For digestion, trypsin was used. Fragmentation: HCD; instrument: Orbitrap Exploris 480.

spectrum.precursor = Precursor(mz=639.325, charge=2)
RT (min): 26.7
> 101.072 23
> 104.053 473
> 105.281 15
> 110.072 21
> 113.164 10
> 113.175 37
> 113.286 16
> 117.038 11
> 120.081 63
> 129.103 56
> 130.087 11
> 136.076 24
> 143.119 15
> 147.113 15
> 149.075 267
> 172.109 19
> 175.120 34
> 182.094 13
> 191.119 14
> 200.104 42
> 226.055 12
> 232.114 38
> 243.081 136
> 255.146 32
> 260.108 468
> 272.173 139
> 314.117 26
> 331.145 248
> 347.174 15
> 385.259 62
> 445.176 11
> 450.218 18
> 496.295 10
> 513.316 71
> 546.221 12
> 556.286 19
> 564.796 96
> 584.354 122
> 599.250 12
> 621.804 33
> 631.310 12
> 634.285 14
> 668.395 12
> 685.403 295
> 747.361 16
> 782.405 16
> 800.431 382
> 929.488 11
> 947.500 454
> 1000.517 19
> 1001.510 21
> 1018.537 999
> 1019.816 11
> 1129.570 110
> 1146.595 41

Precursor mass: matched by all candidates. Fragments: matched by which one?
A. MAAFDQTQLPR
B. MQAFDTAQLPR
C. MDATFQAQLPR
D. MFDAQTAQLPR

The answer is B, MQAFDTAQLPR. b and y ions matched: 5 for A, 12 for B, 6 for C and 7 for D.

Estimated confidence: 0.99
Marked peaks:
- immonium Q, 101.072
- immonium M, 104.053
- immonium F, 120.081
- int QA-CO, 172.109
- y1+, 175.120
- int QA, 200.104
- a2+, 232.114
- b2-NH3+, 243.081
- y2-NH3+, 255.146
- b2+, 260.108
- y2+, 272.173
- b3-NH3+, 314.117
- b3+, 331.145
- int QAF, 347.174
- y3+, 385.259
- y4-NH3+, 496.295
- y4+, 513.316
- y10-H2O++, 564.796
- y5+, 584.354
- y6+, 685.403
- y7+, 800.431
- y8-H2O+, 929.488
- y8+, 947.500
- y9-H2O+, 1000.517
- y9-NH3+, 1001.510
- y9+, 1018.537
- y10-NH3+, 1129.570
- y10+, 1146.595